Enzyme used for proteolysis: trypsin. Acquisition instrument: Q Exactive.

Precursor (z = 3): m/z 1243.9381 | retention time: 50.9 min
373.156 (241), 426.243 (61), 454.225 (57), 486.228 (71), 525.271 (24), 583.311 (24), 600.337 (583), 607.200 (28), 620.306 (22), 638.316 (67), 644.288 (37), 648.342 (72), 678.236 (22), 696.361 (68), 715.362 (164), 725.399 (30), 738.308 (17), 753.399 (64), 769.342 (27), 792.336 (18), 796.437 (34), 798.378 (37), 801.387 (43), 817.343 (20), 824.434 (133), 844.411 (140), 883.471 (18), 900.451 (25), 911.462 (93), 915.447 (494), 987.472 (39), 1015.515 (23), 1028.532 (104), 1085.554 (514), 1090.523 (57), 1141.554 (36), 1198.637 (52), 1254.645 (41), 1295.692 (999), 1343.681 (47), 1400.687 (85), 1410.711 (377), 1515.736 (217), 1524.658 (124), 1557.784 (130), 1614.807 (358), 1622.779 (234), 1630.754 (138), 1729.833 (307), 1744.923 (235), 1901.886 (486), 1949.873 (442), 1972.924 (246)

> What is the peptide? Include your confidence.
GEWLPGLASPDYLTGSLAGDN(+0.98)GFDPLGLAEDPENLK [0.98]

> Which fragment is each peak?
y5 at 600.337 | y6 at 715.362 | y7 at 844.411 | y8 at 915.447 | y9 at 1028.532 | y10 at 1085.554 | y11 at 1198.637 | y12 at 1295.692 | y12++ at 648.342 | y13 at 1410.711 | y15 at 1614.807 | y16 at 1729.833 | y18 at 1901.886 | y19 at 1972.924 | y32++ at 1622.779 | b3 at 373.156 | b7 at 753.399 | b8 at 824.434 | b9 at 911.462 | y5-NH3 at 583.311 | a7 at 725.399 | a8 at 796.437 | a9 at 883.471

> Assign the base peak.
m/z 1295.692 represents y12, namely the last 12 residues (PLGLAEDPENLK), charge 1+.

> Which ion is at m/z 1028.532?
The peak at m/z 1028.532 is y9: the last 9 residues (LAEDPENLK), charge 1+.

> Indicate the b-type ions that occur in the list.
b3, b7, b8 and b9.